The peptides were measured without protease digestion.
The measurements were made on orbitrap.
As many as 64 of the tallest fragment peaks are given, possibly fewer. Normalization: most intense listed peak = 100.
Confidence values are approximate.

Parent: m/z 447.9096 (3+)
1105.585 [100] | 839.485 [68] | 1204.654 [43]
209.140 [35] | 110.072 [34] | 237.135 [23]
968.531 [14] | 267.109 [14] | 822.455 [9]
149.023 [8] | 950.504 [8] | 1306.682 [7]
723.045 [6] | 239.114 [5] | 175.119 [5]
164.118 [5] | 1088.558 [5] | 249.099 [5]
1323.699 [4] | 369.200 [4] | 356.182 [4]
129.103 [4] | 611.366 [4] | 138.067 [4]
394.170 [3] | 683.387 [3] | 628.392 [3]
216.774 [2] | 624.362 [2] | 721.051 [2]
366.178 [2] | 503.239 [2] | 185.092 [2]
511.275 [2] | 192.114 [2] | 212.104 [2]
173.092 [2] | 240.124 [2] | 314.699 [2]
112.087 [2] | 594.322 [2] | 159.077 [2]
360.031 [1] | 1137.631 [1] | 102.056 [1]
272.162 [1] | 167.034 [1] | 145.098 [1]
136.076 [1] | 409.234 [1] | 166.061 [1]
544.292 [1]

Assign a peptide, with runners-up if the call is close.
HVHEPNPLRSR (confidence 99%)

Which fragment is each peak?
102.056 -> immonium E, 110.072 -> immonium H, 112.087 -> immonium R-NH3, 175.119 -> y1, 209.140 -> a2, 212.104 -> internal PN, 237.135 -> b2, 239.114 -> internal HE-CO, 249.099 -> internal HE-H2O, 267.109 -> internal HE, 314.699 -> y5^2, 356.182 -> b3-H2O, 366.178 -> internal VHE, 369.200 -> y9^3, 503.239 -> b4, 544.292 -> y9-H2O^2, 594.322 -> y10-NH3^2, 611.366 -> y5-NH3, 628.392 -> y5, 822.455 -> y7-NH3, 839.485 -> y7, 968.531 -> y8, 1088.558 -> y9-NH3, 1105.585 -> y9, 1204.654 -> y10